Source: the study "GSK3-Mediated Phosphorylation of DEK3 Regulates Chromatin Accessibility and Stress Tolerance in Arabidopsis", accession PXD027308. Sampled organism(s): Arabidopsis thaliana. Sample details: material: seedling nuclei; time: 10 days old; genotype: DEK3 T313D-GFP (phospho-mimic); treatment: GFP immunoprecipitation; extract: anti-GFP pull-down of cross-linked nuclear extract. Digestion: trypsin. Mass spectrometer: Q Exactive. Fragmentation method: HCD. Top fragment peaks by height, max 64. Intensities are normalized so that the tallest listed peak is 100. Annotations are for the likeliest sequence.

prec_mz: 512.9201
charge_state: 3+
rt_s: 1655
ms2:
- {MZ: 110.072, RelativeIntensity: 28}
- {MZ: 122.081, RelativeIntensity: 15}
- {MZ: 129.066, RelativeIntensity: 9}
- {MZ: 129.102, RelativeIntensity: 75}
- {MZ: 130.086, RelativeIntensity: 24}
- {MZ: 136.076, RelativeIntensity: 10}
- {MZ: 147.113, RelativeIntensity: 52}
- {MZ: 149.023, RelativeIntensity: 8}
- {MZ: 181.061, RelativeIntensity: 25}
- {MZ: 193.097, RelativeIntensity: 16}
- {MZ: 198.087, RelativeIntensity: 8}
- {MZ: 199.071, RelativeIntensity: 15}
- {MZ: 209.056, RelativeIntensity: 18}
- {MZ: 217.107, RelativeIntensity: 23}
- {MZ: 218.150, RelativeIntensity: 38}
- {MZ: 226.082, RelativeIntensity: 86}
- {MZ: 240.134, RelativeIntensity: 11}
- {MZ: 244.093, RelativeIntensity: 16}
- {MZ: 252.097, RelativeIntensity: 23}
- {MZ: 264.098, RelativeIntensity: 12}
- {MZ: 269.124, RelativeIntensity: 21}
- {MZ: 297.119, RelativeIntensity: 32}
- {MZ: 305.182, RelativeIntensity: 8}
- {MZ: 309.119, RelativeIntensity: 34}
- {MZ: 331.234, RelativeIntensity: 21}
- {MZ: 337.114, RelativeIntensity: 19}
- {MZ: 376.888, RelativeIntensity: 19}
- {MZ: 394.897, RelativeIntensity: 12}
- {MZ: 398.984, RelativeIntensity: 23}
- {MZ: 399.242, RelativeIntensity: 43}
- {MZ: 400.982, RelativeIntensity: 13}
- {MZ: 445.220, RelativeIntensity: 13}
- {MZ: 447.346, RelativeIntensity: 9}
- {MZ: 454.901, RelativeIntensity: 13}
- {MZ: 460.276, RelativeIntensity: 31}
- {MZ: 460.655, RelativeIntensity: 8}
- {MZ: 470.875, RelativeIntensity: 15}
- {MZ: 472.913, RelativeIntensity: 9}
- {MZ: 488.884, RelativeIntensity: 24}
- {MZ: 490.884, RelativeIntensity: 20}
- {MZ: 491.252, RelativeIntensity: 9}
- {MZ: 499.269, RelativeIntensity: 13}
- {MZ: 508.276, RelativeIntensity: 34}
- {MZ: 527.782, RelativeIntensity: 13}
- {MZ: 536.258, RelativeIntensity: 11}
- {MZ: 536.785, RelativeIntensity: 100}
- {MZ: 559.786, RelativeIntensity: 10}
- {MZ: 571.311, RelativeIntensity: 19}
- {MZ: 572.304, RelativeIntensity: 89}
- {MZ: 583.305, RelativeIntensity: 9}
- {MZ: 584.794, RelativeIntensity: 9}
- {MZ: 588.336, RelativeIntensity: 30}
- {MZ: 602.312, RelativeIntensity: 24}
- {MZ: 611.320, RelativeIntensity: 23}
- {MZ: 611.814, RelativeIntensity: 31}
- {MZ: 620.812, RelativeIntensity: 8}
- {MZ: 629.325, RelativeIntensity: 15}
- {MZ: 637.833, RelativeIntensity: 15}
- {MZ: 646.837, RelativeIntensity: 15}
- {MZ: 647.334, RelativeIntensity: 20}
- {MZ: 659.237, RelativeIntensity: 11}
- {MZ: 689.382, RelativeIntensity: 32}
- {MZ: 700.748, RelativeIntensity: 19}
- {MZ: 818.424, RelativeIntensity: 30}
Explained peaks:
  129.102 y_1-H2O
  130.086 y_1-NH3
  147.113 y_1
  218.150 y_2
  226.082 b_2-H2O
  244.093 b_2
  297.119 b_3-H2O
  331.234 y_3
  460.276 y_4
  571.311 y_5-NH3
  583.305 y_9(2+)
  588.336 y_5
  611.814 y_10(2+)
  647.334 y_11(2+)
  689.382 y_6
  818.424 y_7
Sequences that fit:
* ENAGGK(hex)ETQELAK | 0.70
* none of these | 0.30
Measured neutral mass: 1535.738 Da